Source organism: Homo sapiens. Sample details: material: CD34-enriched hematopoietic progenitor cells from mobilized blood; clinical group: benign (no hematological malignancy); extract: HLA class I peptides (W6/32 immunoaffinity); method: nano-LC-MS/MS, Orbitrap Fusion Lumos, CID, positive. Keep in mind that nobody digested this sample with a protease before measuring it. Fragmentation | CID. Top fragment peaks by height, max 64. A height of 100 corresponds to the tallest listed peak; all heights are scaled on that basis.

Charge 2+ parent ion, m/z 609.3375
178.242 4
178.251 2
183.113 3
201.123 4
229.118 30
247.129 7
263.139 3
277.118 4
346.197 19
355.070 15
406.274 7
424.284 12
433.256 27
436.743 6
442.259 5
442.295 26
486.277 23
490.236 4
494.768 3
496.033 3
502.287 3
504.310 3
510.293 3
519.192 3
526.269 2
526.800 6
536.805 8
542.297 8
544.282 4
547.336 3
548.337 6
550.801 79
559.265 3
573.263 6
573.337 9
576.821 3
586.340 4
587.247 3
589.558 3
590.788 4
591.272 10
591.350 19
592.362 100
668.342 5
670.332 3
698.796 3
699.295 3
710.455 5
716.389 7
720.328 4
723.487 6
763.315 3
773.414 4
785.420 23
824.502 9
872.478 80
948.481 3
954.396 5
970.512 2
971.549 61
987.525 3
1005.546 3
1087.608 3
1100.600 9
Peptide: RLYPWGVVEV [99%]
Modified residues: none
Formula: C59H88N14O14
Species: Homo sapiens
Measured neutral mass: 1216.660 Da
Matched peaks:
247.129	y2
346.197	y3
502.287	y5
785.420	y7
948.481	y8
433.256	b3
716.389	b5
773.414	b6
872.478	b7
436.743	b7++
971.549	b8
486.277	b8++
550.801	b9++
229.118	y2-H2O
668.342	int. PWGVVE